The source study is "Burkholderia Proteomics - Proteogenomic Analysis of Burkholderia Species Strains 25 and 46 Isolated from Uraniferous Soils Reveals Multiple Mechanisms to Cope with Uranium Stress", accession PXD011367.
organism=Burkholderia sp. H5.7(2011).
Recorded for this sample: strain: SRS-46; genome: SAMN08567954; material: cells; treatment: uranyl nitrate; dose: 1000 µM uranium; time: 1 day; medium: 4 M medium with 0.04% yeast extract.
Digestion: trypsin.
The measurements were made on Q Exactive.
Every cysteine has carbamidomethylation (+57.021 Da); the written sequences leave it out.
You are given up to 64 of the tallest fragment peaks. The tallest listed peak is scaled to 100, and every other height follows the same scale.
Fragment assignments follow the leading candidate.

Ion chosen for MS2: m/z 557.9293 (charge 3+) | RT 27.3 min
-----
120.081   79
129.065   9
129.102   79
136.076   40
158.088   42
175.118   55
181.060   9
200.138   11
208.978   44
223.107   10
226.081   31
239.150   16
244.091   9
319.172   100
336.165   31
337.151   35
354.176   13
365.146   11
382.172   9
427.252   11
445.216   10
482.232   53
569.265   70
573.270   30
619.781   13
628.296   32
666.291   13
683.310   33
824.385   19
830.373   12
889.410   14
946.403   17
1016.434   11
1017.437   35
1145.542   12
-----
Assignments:
175.118: y1 +R
319.172: y3 +GS
482.232: y4 +Y
569.265: y5 +S
683.310: y6 +N
830.373: y7 +F
1016.434: y9 +AD
244.091: b2 +EN
226.081: b2-H2O
382.172: b4-H2O
824.385: b8-H2O
200.138: int KA
365.146: int NSY
120.081: F immonium
136.076: Y immonium
Call: ENGVQKADFNSYGSR
Posterior probability: 99%
PTMs: none
Molecular formula: C70H106N22O26
Monoisotopic mass: 1670.7649 Da
Precursor error: +0.7 ppm
Intensity explained: 54%
Precursor neutral mass: 1670.766 Da
Order not fixed by the main ion series: E1-N2, G3-K6, A7-D8, G13-S14